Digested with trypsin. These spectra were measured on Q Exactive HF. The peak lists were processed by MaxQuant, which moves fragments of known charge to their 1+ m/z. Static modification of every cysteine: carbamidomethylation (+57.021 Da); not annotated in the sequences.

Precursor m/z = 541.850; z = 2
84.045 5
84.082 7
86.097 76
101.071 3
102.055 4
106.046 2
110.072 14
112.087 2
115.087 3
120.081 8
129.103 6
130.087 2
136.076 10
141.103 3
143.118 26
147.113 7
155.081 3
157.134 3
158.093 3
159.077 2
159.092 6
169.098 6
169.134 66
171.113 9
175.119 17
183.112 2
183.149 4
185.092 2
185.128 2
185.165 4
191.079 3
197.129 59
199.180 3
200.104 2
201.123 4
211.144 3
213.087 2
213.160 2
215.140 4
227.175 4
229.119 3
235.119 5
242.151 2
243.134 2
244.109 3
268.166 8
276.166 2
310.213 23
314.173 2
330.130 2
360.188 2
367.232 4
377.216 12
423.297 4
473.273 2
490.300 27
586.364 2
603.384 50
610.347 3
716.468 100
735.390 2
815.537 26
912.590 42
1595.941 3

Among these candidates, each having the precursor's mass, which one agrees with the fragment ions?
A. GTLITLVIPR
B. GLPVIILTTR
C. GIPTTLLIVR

B (GLPVIILTTR).

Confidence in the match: firm
Fragment matches: 175.119 = y1, 276.166 = y2, 377.216 = y3, 490.300 = y4, 603.384 = y5, 716.468 = y6, 815.537 = y7, 912.590 = y8, 171.113 = b2, 268.166 = b3, 367.232 = b4, 158.093 = y1-NH3, 360.188 = y3-NH3, 473.273 = y4-NH3, 143.118 = a2, 169.134 = internal PV-CO, 183.149 = internal LP-CO, 185.165 = internal VI-CO, 197.129 = internal PV, 199.180 = internal II-CO, 211.144 = internal LP, 213.160 = internal VI, 215.140 = internal LT, 227.175 = internal II, 310.213 = internal LPV, 423.297 = internal LPVI, 86.097 = imm. L/I, 112.087 = imm. R-NH3